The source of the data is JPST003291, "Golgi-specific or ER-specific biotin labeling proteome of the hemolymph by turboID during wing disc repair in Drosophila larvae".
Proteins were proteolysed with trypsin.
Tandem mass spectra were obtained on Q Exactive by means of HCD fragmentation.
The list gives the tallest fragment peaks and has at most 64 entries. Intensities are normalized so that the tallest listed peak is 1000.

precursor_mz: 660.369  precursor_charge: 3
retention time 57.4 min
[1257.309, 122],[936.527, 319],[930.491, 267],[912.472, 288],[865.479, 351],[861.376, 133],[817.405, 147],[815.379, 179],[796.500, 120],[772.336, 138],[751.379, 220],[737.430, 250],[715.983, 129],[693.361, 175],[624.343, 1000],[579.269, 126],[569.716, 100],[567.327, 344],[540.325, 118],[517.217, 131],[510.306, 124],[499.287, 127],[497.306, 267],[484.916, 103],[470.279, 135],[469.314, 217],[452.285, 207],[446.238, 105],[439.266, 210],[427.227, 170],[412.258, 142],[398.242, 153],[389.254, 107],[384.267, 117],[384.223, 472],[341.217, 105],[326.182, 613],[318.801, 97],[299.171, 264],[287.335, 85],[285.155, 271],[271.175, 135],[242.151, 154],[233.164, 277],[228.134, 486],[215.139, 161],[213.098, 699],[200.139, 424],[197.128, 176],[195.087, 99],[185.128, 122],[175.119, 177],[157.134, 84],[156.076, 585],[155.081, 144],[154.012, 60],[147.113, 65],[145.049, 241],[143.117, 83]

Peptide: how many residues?
23 residues in total.

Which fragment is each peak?
y1 +H at 156.076; y2 +G at 213.098; y3 +L at 326.182; y4 +I at 439.266; y5 +A at 510.306; y6 +G at 567.327; y7 +G at 624.343; y8 +L at 737.430; y10 +GA at 865.479; y11 +A at 936.527; b10 at 817.405; b11 +L at 930.491; y2-H2O at 195.087; b11-H2O at 912.472; internal IA-CO at 157.134; internal IA at 185.128; internal GLG at 228.134; internal IAG at 242.151; internal GALG at 299.171; internal GLGL at 341.217

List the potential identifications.
SSSGLGLGTGLIAGALGGAILGH (confidence 0.99)

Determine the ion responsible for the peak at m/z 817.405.
What appears at m/z 817.405 is b10, namely the first 10 residues (SSSGLGLGTG), charge 1+.